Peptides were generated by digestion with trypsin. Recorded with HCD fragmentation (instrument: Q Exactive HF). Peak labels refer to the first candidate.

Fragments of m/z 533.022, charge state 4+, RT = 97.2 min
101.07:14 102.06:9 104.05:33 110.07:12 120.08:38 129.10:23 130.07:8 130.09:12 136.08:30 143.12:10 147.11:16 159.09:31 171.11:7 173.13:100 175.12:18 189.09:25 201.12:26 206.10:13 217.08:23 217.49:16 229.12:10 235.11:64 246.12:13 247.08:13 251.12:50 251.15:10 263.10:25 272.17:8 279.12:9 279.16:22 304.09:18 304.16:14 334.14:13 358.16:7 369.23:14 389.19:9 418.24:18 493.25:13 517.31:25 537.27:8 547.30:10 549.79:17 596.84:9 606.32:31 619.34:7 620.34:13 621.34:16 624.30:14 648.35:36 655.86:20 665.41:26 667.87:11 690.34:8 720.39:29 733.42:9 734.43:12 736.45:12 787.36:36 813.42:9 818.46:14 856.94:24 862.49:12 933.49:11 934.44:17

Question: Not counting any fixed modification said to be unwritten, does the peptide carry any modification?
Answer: The answer is no.

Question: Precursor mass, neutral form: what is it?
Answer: Applying (m/z − 1.00728) × 4 yields 2128.059 Da.

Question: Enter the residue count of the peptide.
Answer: It contains 18 residues.

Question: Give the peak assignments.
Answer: y1 +R (175.12), y2 +P (272.17), y4(2+) +ER (279.16), y9(2+) (549.79), y10(2+) +I (606.32), y11(2+) +V (655.86), y12(2+) +E (720.39), y13(2+) +W (813.42), y14(2+) +S (856.94), b2 +SL (201.12), a2 (173.13), immonium E (102.06), immonium W (159.09)

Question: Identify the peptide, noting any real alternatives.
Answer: SLSESWEVINSKPDERPR, near certain
Looks chimeric with: MFYSFQDK (2+), giving y1 (147.11), b2 (279.12), y4 (537.27), y5 (624.30), y6 (787.36), y7 (934.44)